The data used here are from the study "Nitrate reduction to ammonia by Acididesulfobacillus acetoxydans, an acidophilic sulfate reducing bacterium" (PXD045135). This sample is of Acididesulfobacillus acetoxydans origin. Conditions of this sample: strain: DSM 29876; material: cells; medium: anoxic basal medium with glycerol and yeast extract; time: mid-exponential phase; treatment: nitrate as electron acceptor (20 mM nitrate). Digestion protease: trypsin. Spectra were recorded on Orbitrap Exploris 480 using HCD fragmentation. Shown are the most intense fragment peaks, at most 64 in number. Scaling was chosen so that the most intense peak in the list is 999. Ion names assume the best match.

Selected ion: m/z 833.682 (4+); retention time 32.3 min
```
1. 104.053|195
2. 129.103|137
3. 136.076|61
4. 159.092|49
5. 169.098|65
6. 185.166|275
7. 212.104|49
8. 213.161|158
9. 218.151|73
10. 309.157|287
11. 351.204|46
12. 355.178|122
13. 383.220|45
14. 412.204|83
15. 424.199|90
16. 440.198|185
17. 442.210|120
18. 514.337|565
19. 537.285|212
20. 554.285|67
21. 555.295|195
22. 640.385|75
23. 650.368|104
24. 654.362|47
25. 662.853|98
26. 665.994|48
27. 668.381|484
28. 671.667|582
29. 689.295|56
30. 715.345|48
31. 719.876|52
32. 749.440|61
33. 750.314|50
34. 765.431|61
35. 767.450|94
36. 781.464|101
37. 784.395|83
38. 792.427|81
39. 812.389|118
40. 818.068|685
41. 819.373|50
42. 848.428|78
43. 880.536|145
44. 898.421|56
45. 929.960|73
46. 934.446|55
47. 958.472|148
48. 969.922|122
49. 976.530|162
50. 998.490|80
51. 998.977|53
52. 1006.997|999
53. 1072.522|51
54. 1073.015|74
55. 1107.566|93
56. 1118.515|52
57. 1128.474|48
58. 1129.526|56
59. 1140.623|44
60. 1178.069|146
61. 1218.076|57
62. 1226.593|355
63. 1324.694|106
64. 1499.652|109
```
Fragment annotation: 1006.997 = y18^2; 818.068 = y22^3; 671.667 = y18^3; 514.337 = y5; 668.381 = internal PAWSIL; 1226.593 = y22^2; 309.157 = internal PPN; 185.166 = a2; 104.053 = immonium M; 555.295 = internal PAWSI; 440.198 = internal PPNM; 213.161 = b2; 958.472 = y17^2; 1178.069 = y21^2; 880.536 = b8; 129.103 = y1-18; 355.178 = internal PAW; 442.210 = internal PAWS; 1324.694 = y12; 662.853 = y12^2; 767.450 = b7; 784.395 = y14^2; 792.427 = y7; 998.490 = y18-17^2; 848.428 = y15^2; 1073.015 = y19^2 M+1; 218.151 = y2; 929.960 = y16^2; 169.098 = internal PA; 749.440 = b7-18; 136.076 = immonium Y; 1218.076 = y22-17^2; 1129.526 = y20^2; 689.295 = internal PGYQEN; 719.876 = y13^2; 1072.522 = y19^2; 159.092 = immonium W; 212.104 = internal PN; 715.345 = y19^3; 654.362 = b6; 1140.623 = y10
Call: IVPAWSILPPNMPGYQENPSGYKYDPAKAK
Confidence in the match: secure
Molecular formula: C155H231N37O43S
Monoisotopic mass: 3330.6747 Da
Intensity explained: 79%
Backbone bonds with an ion: 18 of 29
Taxon: Acididesulfobacillus acetoxydans
Neutral mass: 3330.699 Da
Order not shown by the fragments: I1-V2, P3-S6, P19-S20, G21-K23, Y24-D25, P26-K28, A29-K30